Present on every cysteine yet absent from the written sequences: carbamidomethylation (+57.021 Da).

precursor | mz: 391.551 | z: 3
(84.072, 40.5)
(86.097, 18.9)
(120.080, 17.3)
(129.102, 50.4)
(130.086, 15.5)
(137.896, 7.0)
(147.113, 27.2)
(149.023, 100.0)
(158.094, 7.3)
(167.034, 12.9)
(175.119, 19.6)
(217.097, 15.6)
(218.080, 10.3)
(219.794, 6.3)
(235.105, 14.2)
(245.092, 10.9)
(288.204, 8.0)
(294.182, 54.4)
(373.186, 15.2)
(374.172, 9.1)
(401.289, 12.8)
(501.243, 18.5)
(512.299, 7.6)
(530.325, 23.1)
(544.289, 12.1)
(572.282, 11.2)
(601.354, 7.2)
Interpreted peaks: 175.119 = y1, 288.204 = y2, 401.289 = y3, 530.325 = y4, 373.186 = b3, 501.243 = b4, 572.282 = b5, 158.094 = y1-NH3, 544.289 = a5, 86.097 = L/I immonium
Call: SREQAAELIR
Match confidence: very strong, 99%
PTMs: none | Formula: C48H85N17O17 | Calculated monoisotopic mass: 1171.6309 Da | Cleavages seen: 7 of 9 | Protein: Oligopeptide transport ATP-binding protein AmiF (amiF, P18766) | Position in protein: 78-87 | Organism: Streptococcus pneumoniae | Stretches of unproven order: S1-E3

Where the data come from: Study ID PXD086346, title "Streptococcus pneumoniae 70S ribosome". Taxonomy: Streptococcus pneumoniae TIGR4. Experimental condition: strain: TIGR4; material: purified 70S ribosome; genotype: wild type; extract: in-gel trypsin digest, three gel slices. Enzyme used for proteolysis: trypsin. MS instrument: Q Exactive HF.